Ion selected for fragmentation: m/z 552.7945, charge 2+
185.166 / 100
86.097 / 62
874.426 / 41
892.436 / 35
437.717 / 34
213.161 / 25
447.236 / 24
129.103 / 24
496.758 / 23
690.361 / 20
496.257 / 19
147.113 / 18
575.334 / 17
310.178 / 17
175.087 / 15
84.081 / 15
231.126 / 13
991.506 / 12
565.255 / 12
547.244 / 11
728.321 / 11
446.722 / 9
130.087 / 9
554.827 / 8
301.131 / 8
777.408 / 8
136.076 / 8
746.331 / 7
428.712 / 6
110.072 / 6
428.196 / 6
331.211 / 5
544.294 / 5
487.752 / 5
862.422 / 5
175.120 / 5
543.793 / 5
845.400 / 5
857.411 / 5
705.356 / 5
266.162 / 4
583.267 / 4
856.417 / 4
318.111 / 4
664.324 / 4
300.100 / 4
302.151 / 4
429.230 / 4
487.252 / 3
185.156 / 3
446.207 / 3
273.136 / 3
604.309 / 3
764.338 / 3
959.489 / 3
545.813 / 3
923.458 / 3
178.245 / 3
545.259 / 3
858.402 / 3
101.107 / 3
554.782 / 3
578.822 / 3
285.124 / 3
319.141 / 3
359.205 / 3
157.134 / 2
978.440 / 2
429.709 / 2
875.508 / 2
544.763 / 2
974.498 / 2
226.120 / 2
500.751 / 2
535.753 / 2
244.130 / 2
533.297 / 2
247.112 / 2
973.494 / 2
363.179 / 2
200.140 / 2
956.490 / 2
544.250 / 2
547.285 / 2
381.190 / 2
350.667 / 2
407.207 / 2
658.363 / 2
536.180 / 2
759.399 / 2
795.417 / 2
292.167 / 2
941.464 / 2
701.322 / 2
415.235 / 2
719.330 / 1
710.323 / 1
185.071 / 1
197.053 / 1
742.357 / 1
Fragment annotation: 84.08 [imm K-17]; 86.10 [imm L/I]; 101.11 [imm K]; 110.07 [imm H]; 129.10 [y1-18]; 130.09 [y1-17]; 136.08 [imm Y]; 147.11 [y1]; 185.17 [a2]; 213.16 [b2]; 244.13 [int. DK]; 266.16 [int. KH]; 273.14 [int. HY-28]; 292.17 [y2-18]; 301.13 [int. HY]; 302.15 [int. VW(ox)]; 310.18 [y2]; 318.11 [int. W(ox)D]; 381.19 [int. DKH]; 415.24 [b3]; 429.23 [y3-18]; 437.72 [y6-18^2]; 446.21 [int. W(ox)DK]; 446.72 [y6^2]; 447.24 [y3]; 487.25 [y7-18^2]; 496.26 [y7^2]; 496.76 [y7^2 iso1]; 543.79 [precursor-18^2]; 544.25 [int. DKHY]; 544.29 [precursor-18^2 iso1]; 575.33 [y4]; 583.27 [int. W(ox)DKH]; 658.36 [b5]; 690.36 [y5]; 777.41 [b6-18]; 795.42 [b6]; 874.43 [y6-18]; 892.44 [y6]; 941.46 [b7-17]; 973.49 [y7-18]; 974.50 [y7-18 iso1]; 991.51 [y7]
Match: IVW(ox)DKHYK
Estimated confidence: fairly confident
Mods: oxidation on W3
Calculated mass: 1103.5764 Da
Share of listed intensity explained: 73%
Cleavages seen: 7 of 7
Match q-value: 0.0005
Stretches of unproven order: none

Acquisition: This sample is of Prevotella intermedia ATCC 25611 = DSM 20706 origin. Sample details: strain: ATCC 25611. The protease here was trypsin. Acquisition instrument: Orbitrap Fusion Lumos.